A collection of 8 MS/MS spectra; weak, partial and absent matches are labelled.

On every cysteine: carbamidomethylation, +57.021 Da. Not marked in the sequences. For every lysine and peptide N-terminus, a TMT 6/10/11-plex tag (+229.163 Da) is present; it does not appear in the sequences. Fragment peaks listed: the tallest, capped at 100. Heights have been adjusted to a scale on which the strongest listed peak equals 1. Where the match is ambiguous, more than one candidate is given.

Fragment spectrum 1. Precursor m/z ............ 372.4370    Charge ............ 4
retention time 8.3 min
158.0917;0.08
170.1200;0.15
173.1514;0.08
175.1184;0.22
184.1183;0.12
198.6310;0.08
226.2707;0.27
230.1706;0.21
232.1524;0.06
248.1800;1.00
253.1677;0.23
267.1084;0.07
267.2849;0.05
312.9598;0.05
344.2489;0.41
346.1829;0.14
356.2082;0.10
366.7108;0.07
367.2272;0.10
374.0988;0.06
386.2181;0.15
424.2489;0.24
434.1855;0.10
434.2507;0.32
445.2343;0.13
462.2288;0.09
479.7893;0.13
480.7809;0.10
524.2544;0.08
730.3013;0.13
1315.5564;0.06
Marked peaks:
m/z 158.0917: y1-NH3+
m/z 175.1184: y1+
m/z 184.1183: b1++
m/z 230.1706: intact tag
m/z 346.1829: y4+
m/z 367.2272: b1+
m/z 424.2489: b2+
m/z 434.1855: y8++
m/z 730.3013: y7+
Proposed peptide: HGPVHCSHGGGR
Conf.: probable
Other candidates: none
Formula: C58[13C]4H96N23[15N]O17S
Calculated mass: 1485.7211 Da
Precursor mass error: -1.4 ppm
Order not shown by the fragments: P3-V4, C6-H8

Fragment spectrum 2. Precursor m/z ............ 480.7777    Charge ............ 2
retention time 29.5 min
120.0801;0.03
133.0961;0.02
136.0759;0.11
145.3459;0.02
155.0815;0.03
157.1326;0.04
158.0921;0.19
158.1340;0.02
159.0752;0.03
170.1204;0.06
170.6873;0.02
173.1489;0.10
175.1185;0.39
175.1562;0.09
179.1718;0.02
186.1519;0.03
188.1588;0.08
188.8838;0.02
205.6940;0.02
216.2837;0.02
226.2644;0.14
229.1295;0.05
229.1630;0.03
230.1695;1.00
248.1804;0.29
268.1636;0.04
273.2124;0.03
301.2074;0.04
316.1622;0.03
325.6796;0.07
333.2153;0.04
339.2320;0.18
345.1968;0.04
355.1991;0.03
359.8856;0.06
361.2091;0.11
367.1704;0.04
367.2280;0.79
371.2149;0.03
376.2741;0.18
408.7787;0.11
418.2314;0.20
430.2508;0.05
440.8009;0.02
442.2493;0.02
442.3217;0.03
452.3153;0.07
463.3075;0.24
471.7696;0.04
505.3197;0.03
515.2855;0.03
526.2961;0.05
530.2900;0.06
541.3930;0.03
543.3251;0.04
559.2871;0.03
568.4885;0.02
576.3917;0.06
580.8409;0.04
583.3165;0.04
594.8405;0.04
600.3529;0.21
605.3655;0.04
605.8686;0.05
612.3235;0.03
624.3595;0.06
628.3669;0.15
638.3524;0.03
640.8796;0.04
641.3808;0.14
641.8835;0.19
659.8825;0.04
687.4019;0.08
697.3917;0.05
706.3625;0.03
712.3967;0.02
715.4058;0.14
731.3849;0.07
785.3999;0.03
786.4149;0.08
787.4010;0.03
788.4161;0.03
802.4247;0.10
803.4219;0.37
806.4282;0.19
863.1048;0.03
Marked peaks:
m/z 158.0921: y1-NH3+
m/z 175.1185: y1+
m/z 229.1295: y2-NH3+
m/z 230.1695: intact tag
m/z 268.1636: int. GPL
m/z 316.1622: y3-NH3+
m/z 333.2153: a1+
m/z 355.1991: int. GPLS
m/z 361.2091: b1+
m/z 418.2314: b2+
m/z 471.7696: prec-H2O++
m/z 515.2855: b3+
m/z 526.2961: y5-NH3+
m/z 543.3251: y5+
m/z 583.3165: y6-NH3+
m/z 600.3529: y6+
m/z 628.3669: b4+
m/z 687.4019: a5+
m/z 697.3917: b5-H2O+
m/z 715.4058: b5+
Proposed peptide: MGPLSAR
Conf.: favoured
Other candidates: none

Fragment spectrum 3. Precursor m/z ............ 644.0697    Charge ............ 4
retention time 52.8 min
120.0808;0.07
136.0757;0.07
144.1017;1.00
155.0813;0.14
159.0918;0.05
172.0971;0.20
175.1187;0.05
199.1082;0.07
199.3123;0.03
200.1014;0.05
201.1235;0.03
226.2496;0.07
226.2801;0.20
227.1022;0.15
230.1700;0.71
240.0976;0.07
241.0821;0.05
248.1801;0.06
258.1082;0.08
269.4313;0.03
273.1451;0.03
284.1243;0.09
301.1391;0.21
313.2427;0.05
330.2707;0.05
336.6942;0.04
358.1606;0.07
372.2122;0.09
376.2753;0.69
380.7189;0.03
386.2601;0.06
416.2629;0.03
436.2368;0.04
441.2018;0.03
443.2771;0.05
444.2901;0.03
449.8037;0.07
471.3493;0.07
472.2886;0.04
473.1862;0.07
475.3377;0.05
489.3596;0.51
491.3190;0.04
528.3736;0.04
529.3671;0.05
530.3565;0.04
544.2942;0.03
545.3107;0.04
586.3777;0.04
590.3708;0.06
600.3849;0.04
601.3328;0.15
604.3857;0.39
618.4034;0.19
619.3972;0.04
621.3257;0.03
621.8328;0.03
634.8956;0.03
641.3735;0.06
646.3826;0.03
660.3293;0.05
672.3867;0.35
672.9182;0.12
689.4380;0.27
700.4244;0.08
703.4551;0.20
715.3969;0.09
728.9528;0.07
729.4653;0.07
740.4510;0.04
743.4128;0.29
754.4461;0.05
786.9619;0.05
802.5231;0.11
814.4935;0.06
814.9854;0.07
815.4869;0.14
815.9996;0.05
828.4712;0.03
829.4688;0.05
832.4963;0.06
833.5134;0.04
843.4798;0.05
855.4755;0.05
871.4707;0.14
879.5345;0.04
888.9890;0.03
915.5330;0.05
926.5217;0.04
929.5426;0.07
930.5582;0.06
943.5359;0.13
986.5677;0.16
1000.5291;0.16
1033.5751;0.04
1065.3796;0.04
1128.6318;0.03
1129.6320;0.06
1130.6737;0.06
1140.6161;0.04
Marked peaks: no ion series assigned
Proposed peptide: unknown

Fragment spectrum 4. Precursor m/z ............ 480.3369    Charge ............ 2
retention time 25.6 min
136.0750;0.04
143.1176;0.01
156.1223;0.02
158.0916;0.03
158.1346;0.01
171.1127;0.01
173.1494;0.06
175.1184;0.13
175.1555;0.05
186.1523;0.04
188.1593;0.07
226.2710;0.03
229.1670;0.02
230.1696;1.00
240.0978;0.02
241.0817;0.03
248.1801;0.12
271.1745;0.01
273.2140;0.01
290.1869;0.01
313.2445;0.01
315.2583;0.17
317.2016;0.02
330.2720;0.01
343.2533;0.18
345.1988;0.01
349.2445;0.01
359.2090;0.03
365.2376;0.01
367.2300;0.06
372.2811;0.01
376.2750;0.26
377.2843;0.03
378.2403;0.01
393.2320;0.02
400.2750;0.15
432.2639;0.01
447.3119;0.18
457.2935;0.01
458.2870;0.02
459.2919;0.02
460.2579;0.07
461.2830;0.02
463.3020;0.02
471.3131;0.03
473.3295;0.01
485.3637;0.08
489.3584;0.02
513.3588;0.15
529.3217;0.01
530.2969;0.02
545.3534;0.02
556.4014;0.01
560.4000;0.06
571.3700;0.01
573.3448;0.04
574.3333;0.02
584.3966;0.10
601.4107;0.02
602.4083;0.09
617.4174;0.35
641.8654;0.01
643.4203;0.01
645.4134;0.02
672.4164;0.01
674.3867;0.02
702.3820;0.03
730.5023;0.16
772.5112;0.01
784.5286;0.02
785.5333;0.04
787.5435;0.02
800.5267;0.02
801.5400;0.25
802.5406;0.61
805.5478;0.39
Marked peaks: no ion series assigned
Proposed peptide: no confident match

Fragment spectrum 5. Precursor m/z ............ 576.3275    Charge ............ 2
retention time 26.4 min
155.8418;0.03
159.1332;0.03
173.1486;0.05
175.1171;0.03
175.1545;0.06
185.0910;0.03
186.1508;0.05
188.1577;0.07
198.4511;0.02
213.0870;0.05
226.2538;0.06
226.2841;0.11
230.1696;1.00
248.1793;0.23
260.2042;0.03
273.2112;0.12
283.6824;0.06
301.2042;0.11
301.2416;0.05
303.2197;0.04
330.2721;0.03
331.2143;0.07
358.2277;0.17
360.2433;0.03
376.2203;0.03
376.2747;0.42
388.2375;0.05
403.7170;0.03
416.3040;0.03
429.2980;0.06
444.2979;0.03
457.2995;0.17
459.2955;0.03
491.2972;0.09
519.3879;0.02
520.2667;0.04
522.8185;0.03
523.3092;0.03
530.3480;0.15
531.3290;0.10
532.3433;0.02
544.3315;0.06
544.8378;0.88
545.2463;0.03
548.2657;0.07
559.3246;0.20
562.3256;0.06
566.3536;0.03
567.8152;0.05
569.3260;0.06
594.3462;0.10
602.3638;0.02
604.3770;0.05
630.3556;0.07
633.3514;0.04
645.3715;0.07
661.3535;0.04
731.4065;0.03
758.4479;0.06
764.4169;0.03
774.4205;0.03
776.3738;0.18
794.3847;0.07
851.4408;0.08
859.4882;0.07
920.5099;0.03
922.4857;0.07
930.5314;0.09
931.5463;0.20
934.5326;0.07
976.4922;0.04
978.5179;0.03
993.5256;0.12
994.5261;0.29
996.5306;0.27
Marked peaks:
m/z 230.1696: intact tag
m/z 273.2112: a1+
m/z 301.2042: b1+
m/z 358.2277: b2+
m/z 376.2747: y1+
m/z 491.2972: y2+
m/z 567.8152: prec-NH3++
m/z 633.3514: a5+
m/z 661.3535: b5+
m/z 776.3738: b6+
m/z 851.4408: y6+
Proposed peptide: AGGVM[Oxidation]DK
Conf.: outside chance
Other candidates: none

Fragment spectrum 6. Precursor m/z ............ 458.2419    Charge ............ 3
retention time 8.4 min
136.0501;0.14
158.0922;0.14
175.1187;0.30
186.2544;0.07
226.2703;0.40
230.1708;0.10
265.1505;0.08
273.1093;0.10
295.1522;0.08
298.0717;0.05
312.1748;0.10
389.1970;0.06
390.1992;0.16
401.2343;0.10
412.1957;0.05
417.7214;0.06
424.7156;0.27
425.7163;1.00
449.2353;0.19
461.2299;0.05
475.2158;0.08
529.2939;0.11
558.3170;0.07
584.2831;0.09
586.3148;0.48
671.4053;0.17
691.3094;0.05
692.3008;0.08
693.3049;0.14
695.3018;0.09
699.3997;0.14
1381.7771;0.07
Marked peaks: no ion series assigned
Proposed peptide: unidentified

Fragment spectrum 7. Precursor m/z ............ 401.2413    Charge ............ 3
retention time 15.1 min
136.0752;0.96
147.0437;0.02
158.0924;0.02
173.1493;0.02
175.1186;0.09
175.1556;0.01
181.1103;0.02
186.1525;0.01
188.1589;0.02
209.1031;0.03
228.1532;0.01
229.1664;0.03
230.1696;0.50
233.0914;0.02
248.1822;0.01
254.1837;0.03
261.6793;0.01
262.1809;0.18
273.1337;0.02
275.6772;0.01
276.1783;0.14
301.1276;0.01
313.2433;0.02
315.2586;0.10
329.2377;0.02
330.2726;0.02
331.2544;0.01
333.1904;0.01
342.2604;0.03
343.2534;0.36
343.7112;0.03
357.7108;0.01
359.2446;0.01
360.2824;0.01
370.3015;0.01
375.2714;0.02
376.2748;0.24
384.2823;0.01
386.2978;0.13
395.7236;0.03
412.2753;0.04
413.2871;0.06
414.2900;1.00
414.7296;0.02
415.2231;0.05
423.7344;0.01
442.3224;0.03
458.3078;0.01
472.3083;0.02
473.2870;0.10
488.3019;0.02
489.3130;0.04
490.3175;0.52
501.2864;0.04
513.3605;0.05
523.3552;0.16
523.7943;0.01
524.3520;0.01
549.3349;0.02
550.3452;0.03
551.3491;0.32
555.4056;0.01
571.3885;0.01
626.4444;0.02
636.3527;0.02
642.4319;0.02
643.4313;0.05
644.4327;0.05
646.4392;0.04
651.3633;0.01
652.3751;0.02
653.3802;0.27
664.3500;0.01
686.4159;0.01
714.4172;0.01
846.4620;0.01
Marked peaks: no ion series assigned
Proposed peptide: no confident match

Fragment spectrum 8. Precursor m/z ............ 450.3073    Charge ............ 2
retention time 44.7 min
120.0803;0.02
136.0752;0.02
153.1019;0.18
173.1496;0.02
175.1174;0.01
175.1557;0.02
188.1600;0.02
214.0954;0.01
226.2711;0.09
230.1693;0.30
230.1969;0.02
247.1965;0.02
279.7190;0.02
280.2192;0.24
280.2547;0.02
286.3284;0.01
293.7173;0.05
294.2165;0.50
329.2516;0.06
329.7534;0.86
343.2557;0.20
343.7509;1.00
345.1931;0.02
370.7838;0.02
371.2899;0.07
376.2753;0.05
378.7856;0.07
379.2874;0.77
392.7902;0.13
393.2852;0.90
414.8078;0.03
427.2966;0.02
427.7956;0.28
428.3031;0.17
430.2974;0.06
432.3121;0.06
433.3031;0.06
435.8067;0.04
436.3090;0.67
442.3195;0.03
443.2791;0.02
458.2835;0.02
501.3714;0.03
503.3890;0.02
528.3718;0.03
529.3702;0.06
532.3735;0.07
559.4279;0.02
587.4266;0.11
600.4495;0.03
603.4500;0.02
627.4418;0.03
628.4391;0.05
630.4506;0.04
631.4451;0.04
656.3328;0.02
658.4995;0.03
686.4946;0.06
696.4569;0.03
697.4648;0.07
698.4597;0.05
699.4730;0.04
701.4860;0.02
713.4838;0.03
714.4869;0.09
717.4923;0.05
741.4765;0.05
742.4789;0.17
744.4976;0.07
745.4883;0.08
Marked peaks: no ion series assigned
Proposed peptide: not identified

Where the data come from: organism=Homo sapiens. Conditions of this sample: strain: SaOS-2; material: osteosarcoma cells; tmt mix: MST4 overexpression and empty vector control, three replicates each. Digestion enzyme: trypsin. Acquisition: HCD on Orbitrap Fusion.